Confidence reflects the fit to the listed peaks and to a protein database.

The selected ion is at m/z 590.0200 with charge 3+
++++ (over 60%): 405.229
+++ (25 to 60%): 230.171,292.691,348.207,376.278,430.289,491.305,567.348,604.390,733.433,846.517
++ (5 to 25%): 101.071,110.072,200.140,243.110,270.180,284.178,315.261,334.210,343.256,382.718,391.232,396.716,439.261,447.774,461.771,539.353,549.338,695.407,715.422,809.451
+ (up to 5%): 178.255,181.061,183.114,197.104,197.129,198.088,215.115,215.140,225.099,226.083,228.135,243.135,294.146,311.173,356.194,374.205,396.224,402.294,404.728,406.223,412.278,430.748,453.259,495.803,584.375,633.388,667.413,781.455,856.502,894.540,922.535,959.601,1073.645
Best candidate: [TMT6plex]-ISHQNIIEIDK[TMT6plex], probability 99%
Modified residues: a TMT 6/10/11-plex tag on the N-terminus and a TMT 6/10/11-plex tag on K11 | Molecular formula: C73[13C]8H136N18[15N]2O23 | Monoisotopic mass: 1767.0296 Da | Precursor mass error: +4.8 ppm | Bond coverage: 10 of 10 | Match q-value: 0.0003 | Species: Desulfitobacterium hafniense | Observed mass: 1767.038 Da | Stretches of unproven order: none
Peak identities:
101.071	immonium Q
110.072	immonium H
197.104	int(SH-CO)
200.140	int(NI-CO)
215.115	int(QN-CO)
215.140	int(IE-CO)
225.099	int(SH)
228.135	int(NI)
230.171	cleaved tag
243.110	int(QN)
243.135	int(IE)
284.178	b3^2+
315.261	a1
343.256	b1
348.207	b4^2+
356.194	int(QNI)
376.278	y1
396.224	b5-H2O^2+
396.716	b5-NH3^2+
402.294	a2
405.229	b5^2+
412.278	b2-H2O
430.289	b2
453.259	b6-NH3^2+
461.771	b6^2+
491.305	y2
539.353	a3
549.338	b3-H2O
567.348	b3
604.390	y3
667.413	a4
695.407	b4
715.422	y4-H2O
733.433	y4
781.455	a5
809.451	b5
846.517	y5
894.540	a6
922.535	b6
959.601	y6
1073.645	y7

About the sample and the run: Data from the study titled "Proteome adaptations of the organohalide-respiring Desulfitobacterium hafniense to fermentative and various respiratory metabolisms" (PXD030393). The sample was taken from Desulfitobacterium hafniense DCB-2. Recorded for this sample: strain: DCB-2; material: cells; extract: OFF-Gel peptide fraction; fraction: 05. The sample was digested using trypsin. Fragmentation was carried out by HCD, with Orbitrap Fusion Lumos as the instrument.